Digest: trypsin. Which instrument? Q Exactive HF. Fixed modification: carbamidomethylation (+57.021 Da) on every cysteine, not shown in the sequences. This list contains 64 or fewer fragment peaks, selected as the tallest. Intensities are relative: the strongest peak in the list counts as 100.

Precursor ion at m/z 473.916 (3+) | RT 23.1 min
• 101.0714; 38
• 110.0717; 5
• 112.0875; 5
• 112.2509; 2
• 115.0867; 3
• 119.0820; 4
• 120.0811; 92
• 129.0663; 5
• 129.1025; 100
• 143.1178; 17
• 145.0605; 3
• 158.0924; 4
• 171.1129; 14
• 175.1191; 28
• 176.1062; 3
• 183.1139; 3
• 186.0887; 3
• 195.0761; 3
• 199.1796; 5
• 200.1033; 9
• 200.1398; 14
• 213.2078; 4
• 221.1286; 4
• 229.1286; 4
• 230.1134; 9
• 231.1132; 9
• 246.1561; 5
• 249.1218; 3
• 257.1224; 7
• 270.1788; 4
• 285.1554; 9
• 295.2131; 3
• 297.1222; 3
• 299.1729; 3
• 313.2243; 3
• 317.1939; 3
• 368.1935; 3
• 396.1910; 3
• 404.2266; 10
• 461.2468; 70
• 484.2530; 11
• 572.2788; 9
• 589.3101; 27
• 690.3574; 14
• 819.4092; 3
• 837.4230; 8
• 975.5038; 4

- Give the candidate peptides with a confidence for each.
  VAQQGVFTQGSAAR
P(correct): 0.99

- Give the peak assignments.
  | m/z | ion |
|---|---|
| 101.07 | imm Q |
| 112.09 | imm R-17 |
| 120.08 | imm F |
| 143.12 | a2 |
| 145.06 | internal GS |
| 158.09 | y1-17 |
| 171.11 | b2 |
| 175.12 | y1 |
| 186.09 | internal QG |
| 200.10 | internal AQ |
| 221.13 | internal FT-28 |
| 229.13 | y2-17 |
| 230.11 | internal TQ |
| 231.11 | internal FT-18 |
| 246.16 | y2 |
| 249.12 | internal FT |
| 285.16 | internal QGV |
| 299.17 | b3 |
| 317.19 | y3 |
| 404.23 | y4 |
| 461.25 | y5 |
| 484.25 | b5 |
| 572.28 | y6-17 |
| 589.31 | y6 |
| 690.36 | y7 |
| 819.41 | y8-18 |
| 837.42 | y8 |
| 975.50 | y10-18 |

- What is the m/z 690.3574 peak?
  The peak at m/z 690.3574 belongs to y7, i.e. the last 7 residues (TQGSAAR), charge 1+.

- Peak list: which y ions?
  y1, y2, y3, y4, y5, y6, y7 and y8.